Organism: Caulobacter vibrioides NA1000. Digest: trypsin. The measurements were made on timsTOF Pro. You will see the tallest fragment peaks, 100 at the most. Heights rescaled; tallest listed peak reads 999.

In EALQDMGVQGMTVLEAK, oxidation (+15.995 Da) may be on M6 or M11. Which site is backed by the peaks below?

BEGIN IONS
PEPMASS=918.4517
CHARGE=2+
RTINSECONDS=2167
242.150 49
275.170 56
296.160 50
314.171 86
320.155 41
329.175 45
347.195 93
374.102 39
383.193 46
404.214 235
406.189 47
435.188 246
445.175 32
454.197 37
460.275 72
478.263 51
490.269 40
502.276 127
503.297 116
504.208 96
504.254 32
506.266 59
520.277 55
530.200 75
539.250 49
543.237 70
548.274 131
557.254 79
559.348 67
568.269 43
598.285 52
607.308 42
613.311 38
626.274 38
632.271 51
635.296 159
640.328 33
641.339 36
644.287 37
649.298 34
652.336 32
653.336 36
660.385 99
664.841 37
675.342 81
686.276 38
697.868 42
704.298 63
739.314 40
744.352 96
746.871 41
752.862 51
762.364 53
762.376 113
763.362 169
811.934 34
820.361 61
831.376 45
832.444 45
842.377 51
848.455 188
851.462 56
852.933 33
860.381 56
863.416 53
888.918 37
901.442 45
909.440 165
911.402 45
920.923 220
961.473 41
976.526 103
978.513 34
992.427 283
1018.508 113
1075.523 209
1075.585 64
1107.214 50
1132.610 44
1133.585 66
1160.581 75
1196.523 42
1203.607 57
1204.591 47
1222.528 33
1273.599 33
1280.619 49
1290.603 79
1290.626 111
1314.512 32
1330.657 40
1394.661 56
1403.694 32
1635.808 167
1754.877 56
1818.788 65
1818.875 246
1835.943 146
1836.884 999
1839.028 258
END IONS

Localization to M6 is in line with y8+ at 848.455, y9+ at 976.526 and y10+ at 1075.585; localization to M11 is not. It is on M6, making the peptide EALQDM[+15.9949]GVQGMTVLEAK.

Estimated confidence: high, 99%
Marked peaks: 296.160 [b3-H2O+] | 314.171 [b3+] | 347.195 [y3+] | 460.275 [y4+] | 539.250 [b5-H2O+] | 557.254 [b5+] | 559.348 [y5+] | 640.328 [y12++] | 660.385 [y6+] | 686.276 [b6-H2O+] | 704.298 [b6+] | 752.862 [y14-H2O++] | 842.377 [b8-H2O+] | 848.455 [y8+] | 860.381 [b8+] | 909.440 [parent-H2O++] | 976.526 [y9+] | 1075.585 [y10+] | 1132.610 [y11+] | 1394.661 [y13+] | 1635.808 [y15+]
Likely interfering peptide: TAFDLSQGGESELVEAGK, charge 2, m/z 919.45; its peaks: 275.170 [y3+] | 404.214 [y4+] | 435.188 [b4+] | 548.274 [b5+] | 763.362 [b7+] | 832.444 [y8+] | 1018.508 [y10+] | 1075.523 [y11+] | 1222.528 [b12+] | 1290.626 [y13+] | 1403.694 [y14+]